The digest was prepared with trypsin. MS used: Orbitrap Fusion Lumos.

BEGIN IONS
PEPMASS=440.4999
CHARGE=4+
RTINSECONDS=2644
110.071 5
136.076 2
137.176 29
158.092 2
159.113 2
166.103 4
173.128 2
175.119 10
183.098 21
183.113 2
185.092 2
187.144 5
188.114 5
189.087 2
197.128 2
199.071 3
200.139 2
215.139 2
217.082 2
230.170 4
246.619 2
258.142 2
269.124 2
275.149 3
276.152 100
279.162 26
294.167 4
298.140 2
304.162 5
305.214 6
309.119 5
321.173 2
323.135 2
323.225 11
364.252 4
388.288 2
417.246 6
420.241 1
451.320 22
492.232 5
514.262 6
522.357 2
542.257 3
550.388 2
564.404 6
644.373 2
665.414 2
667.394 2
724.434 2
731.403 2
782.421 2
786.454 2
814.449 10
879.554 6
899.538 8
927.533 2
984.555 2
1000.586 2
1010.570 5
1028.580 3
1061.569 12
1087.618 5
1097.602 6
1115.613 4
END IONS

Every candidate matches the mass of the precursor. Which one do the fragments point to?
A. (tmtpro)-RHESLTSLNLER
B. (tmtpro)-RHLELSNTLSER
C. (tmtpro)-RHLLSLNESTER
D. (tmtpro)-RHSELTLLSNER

A; (tmtpro)-RHESLTSLNLER.

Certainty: 0.99
Peak annotations: 175.119 y_1, 814.449 b_4, 899.538 a_5, 417.246 y_3, 1097.602 b_7-H2O, 305.214 intact tag, 514.262 y_4-NH3, 1010.570 b_6-H2O, 1087.618 a_7, 304.162 y_2, 110.071 immonium H, 1115.613 b_7, 1028.580 b_6, 158.092 y_1-NH3, 927.533 b_5, 786.454 a_4, 1000.586 a_6, 731.403 y_6, 644.373 y_5